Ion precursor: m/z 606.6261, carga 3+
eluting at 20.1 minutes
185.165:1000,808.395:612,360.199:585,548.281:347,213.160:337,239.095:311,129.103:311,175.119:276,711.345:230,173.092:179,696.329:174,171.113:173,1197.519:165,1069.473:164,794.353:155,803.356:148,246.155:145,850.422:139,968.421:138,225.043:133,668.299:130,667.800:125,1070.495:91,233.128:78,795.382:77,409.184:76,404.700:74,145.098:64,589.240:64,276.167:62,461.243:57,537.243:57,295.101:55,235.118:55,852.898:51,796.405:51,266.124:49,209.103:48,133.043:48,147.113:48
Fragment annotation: 175.119 y1, 276.167 y2, 461.243 y4, 548.281 y5, 711.345 y6, 808.395 y7, 404.700 y7 2+, 968.421 y8, 1069.473 y9, 1197.519 y10, 667.800 y11 2+, 803.356 y14 2+, 852.898 y15 2+, 213.160 b2, 794.353 y14-H2O 2+, 185.165 a2, 145.098 int AT-CO, 173.092 int AT, 209.103 int AH, 266.124 int HQ, 409.184 int EAAH, 133.043 imm. C(cam), 668.299 y11 2+ M+1
Top hit: LVEAAHQTC[Carbamidomethyl]PYSNATR 0.99
Modifications: carbamidomethylation on C9
Molecular formula: C76H120N24O26S
Theoretical neutral mass: 1816.8526 Da
Mass error: +2.1 ppm
Share of listed intensity explained: 64%
Backbone bonds with an ion: 12 of 15
Species: Paracoccus denitrificans
Precursor neutral mass: 1816.856 Da
Residues the ladder does not order: E3-A5, N13-A14

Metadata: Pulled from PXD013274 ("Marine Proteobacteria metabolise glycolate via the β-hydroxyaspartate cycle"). The biological material was derived from Paracoccus denitrificans PD1222. The sample: strain: PD1222; material: cells; time: mid-exponential phase; extract: SDS lysate, tryptic peptides (SP3). Proteins were digested with trypsin. Data were collected on Q Exactive.